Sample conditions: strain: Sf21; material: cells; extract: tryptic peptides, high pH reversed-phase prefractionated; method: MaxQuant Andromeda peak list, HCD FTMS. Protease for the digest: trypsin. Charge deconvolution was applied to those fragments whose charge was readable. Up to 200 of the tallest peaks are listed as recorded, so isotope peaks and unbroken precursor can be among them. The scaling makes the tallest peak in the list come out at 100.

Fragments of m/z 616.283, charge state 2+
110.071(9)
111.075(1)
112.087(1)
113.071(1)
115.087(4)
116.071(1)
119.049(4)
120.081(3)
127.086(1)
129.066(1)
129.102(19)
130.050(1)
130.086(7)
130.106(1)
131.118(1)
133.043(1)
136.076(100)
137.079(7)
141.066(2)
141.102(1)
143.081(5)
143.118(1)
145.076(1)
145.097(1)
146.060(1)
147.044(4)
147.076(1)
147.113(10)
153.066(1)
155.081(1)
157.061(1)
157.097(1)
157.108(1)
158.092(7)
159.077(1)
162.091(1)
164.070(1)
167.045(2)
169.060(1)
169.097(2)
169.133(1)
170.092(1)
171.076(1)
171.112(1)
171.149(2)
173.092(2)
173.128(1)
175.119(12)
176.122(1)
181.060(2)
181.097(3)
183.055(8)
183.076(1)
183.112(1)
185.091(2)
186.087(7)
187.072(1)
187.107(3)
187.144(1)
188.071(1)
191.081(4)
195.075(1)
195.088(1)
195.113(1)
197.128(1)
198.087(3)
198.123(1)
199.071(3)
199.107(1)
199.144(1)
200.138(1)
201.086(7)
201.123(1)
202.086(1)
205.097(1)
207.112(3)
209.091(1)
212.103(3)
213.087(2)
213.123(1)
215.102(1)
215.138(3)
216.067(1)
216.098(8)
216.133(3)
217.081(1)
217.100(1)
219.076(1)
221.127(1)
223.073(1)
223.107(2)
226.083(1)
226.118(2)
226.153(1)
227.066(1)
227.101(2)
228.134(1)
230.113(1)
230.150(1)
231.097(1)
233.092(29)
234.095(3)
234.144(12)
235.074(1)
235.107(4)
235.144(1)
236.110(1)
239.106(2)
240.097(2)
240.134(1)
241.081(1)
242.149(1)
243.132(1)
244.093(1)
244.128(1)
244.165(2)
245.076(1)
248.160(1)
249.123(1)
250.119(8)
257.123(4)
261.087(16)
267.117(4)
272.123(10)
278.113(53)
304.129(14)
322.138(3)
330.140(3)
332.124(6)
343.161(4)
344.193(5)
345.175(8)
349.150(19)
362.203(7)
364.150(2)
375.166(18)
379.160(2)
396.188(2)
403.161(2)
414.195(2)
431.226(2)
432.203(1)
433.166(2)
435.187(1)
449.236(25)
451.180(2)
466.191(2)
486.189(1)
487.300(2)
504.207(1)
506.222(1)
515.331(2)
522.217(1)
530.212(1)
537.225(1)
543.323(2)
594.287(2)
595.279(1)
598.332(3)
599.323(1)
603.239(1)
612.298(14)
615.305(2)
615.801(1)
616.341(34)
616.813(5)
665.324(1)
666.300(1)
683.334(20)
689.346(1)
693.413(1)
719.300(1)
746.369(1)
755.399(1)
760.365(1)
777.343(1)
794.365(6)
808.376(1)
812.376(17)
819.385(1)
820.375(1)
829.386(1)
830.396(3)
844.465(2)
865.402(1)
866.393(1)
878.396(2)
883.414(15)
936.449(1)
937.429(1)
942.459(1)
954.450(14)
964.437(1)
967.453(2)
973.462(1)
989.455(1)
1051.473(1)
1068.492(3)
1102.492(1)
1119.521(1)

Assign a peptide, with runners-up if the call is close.
- YNAAEAYSQSK (prob. 0.99)

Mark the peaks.
internal AA-CO at 115.087, y1-H2O at 129.102, y1-NH3 at 130.086, y1-H2O 13C at 130.106, immonium Y at 136.076, immonium Y 13C at 137.079, internal AA at 143.081, y1 at 147.113, internal NA-CO at 158.092, internal AE-CO at 173.092, internal AE-H2O at 183.076, internal NA at 186.087, internal SQ-H2O at 198.087, internal AE at 201.086, internal AY-CO at 207.112, internal SQ at 216.098, y2-H2O at 216.133, internal SQ 13C at 217.100, y2 at 234.144, internal AY at 235.107, internal AY 13C at 236.110, a2 at 250.119, internal NAA at 257.123, b2-NH3 at 261.087, internal AAE at 272.123, b2 at 278.113, internal AYS-H2O at 304.129, internal AYS at 322.138, b3-NH3 at 332.124, internal AAEA at 343.161, y3-H2O at 344.193, y3-NH3 at 345.175, b3 at 349.150, y3 at 362.203, internal EAY at 364.150, internal YSQ at 379.160, b4-NH3 at 403.161, y4-H2O at 431.226, internal AEAY at 435.187, y4 at 449.236, internal EAYS at 451.180, internal YSQS at 466.191, y5-H2O at 594.287, b6-NH3 at 603.239, y5 at 612.298, y6-H2O at 665.324, y6 at 683.334, y7-H2O at 794.365, y7 at 812.376, y8-H2O at 865.402, y8-NH3 at 866.393, y8 at 883.414, y9-H2O at 936.449, y9-NH3 at 937.429, y9 at 954.450, y10-NH3 at 1051.473, y10 at 1068.492

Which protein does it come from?
SFRICE_008023 (SFRICE_008023, A0A2H1WH72, Spodoptera frugiperda), residues 180 to 190; number of other genes with the same peptide: 3.

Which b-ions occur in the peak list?
b2 and b3.

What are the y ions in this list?
y1, y2, y3, y4, y5, y6, y7, y8, y9 and y10.

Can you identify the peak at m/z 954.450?
The signal at m/z 954.450 corresponds to y9, namely the last 9 residues (AAEAYSQSK), charge 1+.